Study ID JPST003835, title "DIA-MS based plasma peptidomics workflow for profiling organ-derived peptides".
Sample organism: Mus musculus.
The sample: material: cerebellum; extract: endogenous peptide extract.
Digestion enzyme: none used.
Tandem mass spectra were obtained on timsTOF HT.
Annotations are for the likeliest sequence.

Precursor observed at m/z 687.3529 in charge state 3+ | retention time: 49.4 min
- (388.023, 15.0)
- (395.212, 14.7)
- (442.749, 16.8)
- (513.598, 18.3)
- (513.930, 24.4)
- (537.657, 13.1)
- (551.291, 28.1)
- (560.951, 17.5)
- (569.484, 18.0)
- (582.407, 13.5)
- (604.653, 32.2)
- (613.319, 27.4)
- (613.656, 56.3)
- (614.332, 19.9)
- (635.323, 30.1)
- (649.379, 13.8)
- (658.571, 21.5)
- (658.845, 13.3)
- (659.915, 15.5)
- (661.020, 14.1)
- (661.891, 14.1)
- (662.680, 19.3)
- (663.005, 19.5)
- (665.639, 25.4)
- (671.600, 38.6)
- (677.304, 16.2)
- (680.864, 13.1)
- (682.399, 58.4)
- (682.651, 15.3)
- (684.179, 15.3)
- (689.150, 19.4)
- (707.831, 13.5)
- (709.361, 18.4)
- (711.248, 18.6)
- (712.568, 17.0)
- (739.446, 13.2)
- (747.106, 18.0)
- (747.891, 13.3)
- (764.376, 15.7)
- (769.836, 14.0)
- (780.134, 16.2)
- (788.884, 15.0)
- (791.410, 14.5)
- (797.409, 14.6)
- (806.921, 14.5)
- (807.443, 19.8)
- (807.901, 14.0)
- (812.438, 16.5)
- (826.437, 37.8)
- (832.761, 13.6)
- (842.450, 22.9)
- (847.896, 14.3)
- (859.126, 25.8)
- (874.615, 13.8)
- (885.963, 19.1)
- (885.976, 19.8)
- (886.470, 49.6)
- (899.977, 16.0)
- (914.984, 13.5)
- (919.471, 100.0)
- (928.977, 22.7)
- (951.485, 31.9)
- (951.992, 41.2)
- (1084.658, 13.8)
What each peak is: 806.921 y14++, 826.437 b16++, 842.450 y15++, 885.963 y16++, 919.471 b17++, 951.485 y17++, 951.992 y17++ iso1
Peptide candidates: {"SAMSAAKAIADHIRDIWFG": "90%"}
Precursor mass error: +2.9 ppm; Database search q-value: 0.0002; Protein match: Malate dehydrogenase, cytoplasmic (Mdh1, P14152); Residues: 242-260; Precursor neutral mass: 2059.037 Da